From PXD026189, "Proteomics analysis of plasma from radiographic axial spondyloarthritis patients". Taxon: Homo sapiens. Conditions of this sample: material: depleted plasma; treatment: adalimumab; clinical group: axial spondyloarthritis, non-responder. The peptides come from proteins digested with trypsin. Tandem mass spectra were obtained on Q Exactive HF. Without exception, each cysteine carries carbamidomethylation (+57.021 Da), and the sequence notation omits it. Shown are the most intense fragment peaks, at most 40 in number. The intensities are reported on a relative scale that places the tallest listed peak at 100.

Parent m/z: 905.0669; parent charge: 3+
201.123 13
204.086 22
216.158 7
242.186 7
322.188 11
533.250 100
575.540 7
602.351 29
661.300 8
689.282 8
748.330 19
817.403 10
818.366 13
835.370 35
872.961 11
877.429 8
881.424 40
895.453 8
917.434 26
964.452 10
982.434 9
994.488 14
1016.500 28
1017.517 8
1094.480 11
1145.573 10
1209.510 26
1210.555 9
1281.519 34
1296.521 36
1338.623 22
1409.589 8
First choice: TTGGKDEEVVQCLSDGW(ox)SSQPTCR - 0.40
Precursor neutral mass: 2712.179 Da
Peak identities: 201.123 is int. LS | 533.250 is y4 | 661.300 is y5 | 748.330 is y6 | 818.366 is b8 | 835.370 is y7 | 917.434 is b9 | 1016.500 is b10 | 1094.480 is y9 | 1209.510 is y10 | 1296.521 is y11 | 1409.589 is y12